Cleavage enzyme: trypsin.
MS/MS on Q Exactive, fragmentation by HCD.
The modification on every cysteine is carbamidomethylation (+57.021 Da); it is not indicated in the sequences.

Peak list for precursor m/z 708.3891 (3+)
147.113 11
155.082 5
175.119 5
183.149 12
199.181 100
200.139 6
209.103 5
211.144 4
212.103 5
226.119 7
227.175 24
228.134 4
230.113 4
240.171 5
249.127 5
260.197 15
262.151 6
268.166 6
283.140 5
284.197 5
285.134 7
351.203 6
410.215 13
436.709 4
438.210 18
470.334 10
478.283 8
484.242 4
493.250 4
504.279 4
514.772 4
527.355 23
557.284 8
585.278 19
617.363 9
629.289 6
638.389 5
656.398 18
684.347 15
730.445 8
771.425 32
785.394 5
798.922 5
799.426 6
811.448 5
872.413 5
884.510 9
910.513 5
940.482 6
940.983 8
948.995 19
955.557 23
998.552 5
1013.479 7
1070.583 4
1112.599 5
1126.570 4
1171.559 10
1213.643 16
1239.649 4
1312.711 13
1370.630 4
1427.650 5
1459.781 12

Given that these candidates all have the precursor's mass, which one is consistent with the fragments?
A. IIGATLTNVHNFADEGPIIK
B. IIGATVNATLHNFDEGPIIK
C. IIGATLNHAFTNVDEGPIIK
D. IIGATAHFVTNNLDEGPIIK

Which one? D, IIGATAHFVTNNLDEGPIIK.

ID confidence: very high, 99%
Fragment assignments: 147.11 is y1, 155.08 is int(GP), 183.15 is int(PI-CO), 199.18 is a2, 200.14 is int(NL-CO), 209.10 is int(AH), 211.14 is int(PI), 212.10 is int(GAT-H2O), 227.18 is b2, 228.13 is int(NL), 230.11 is int(GAT), 260.20 is y2, 268.17 is int(GPI), 284.20 is b3, 285.13 is int(HF), 470.33 is y4, 527.36 is y5, 638.39 is y6-H2O, 656.40 is y6, 771.43 is y7, 798.92 is y14++, 799.43 is y14++ 13C, 811.45 is b8, 884.51 is y8, 910.51 is b9, 940.48 is y18-NH3++, 940.98 is y18-NH3++ 13C, 949.00 is y18++, 998.55 is y9, 1112.60 is y10, 1213.64 is y11, 1239.65 is b12, 1312.71 is y12, 1459.78 is y13
Looks chimeric with: DRIEDKDLADPQLLLESR (3+, m/z 709.38): 175.12 is y1, 262.15 is y2, 504.28 is y4, 617.36 is y5, 629.29 is b5, 730.45 is y6, 872.41 is b7, 955.56 is y8, 1070.58 is y9, 1171.56 is b10